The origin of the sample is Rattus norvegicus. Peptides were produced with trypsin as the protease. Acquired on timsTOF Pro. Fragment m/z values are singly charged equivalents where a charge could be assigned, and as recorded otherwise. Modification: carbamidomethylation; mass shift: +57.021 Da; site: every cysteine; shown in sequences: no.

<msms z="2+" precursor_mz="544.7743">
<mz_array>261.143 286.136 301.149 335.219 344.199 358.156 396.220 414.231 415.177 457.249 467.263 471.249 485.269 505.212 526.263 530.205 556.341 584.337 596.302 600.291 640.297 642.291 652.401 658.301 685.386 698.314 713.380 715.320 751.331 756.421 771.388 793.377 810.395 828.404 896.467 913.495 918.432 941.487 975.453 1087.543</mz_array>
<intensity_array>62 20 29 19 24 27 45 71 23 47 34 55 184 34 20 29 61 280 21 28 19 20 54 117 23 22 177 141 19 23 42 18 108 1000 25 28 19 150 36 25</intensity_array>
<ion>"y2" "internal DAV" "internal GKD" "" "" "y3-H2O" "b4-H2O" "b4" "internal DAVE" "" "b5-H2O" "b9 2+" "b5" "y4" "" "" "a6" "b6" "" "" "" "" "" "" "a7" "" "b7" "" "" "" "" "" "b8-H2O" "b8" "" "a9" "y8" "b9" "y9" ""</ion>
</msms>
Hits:
1. LGKDAVEDLE (confidence 0.99)
PTMs: none; Molecular formula: C46H77N11O19; Calculated monoisotopic mass: 1087.5397 Da; Explained intensity: 78%; Bonds covered: 8 of 9; Source protein: Dermcidin (DCD, P81605); Residues: 83-92; Taxon: Homo sapiens; Precursor neutral mass: 1087.534 Da; Specificity: one end was not made by the enzyme; Residues the ladder does not order: K3-D4